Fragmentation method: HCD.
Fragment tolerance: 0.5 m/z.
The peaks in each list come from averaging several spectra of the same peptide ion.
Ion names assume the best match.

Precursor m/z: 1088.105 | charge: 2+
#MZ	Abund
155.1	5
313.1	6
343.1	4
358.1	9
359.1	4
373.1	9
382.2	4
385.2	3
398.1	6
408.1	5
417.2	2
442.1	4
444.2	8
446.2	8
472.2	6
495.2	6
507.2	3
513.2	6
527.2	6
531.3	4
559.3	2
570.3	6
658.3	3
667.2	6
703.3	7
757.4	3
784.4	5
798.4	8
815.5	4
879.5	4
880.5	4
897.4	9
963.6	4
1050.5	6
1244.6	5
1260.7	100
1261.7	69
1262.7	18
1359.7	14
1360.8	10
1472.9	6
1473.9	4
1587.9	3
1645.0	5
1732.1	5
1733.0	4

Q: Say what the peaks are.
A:
446.2	y(4)
559.3	y(5)
963.6	y(9)
1050.5	y(10)
1260.7	y(12)
1359.7	y(13)
1472.9	y(14)
1587.9	y(15)
1645.0	y(16)
1732.1	y(17)
373.1	b(4)
444.2	b(5)
531.3	b(6)
703.3	b(8)
513.2	b(6)-H2O
570.3	b(7)-H2O
798.4	b(9)-H2O
897.4	b(10)-H2O
1261.7	y(12) iso1
1360.8	y(13) iso1
1473.9	y(14) iso1
1733.0	y(17) iso1

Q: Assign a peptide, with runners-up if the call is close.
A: GTITASGDLVPLSYIAGLITGR
Confidence: confident

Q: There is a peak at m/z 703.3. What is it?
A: m/z: 703.3 | Ion: b(8) | Description: the first 8 residues (GTITASGD), charge 1+

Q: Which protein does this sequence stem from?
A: Phenylalanine/tyrosine ammonia-lyase (PAL1, Q8VXG7), residues 185 to 206.